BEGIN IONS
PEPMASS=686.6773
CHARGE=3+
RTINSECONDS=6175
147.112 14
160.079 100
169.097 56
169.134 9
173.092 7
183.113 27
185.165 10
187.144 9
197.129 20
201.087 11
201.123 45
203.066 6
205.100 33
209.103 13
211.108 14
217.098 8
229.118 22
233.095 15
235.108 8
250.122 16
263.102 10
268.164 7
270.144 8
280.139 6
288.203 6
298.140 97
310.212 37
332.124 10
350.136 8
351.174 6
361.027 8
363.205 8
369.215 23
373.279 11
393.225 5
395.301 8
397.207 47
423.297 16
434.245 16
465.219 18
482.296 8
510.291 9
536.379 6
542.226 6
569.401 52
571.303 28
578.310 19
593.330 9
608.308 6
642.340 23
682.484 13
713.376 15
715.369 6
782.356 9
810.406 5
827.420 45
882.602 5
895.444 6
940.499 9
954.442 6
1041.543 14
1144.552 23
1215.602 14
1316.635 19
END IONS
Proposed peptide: MTPAEVLTACTINAAHAICK
Certainty: almost certain, 99%
Lower-ranked matches: none
Modifications: none | Formula: C87H148N24O27S3 | Calculated mass: 2057.0108 Da | Mass error: -0.3 ppm | Share of listed intensity explained: 42% | Backbone bonds with an ion: 15 of 19 | Protein match: Imidazolonepropionase (hutI, A0A0B6AFB6) | Position in protein: 351-370 | Measured neutral mass: 2057.010 Da
Peaks accounted for:
mz,ion
147.112,y1
205.100,a2
233.095,b2
250.122,y2
270.144,TPA internal
280.139,AAH internal
298.140,PAE internal
363.205,y3
393.225,AHAI internal
397.207,PAEV internal
434.245,y4
510.291,PAEVL internal
571.303,y5
608.308,y12 2+
642.340,y6
713.376,y7
715.369,y14 2+
810.406,y8-NH3
827.420,y8
940.499,y9
1041.543,y10
1144.552,y11
1215.602,y12
1316.635,y13
Probably mixed in: EVFDSLIPVLIK, 2+, precursor 686.91. Ions: b2 229.118, y3 373.279, y5 569.401, y6 682.484, y8 882.602

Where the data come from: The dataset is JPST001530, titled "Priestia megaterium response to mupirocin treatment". The sample was sourced from Priestia megaterium NBRC 15308 = ATCC 14581. Sample details: strain: NBRC 15308 (ATCC 14581). The protease here was trypsin. The mass spectrometer was Q Exactive.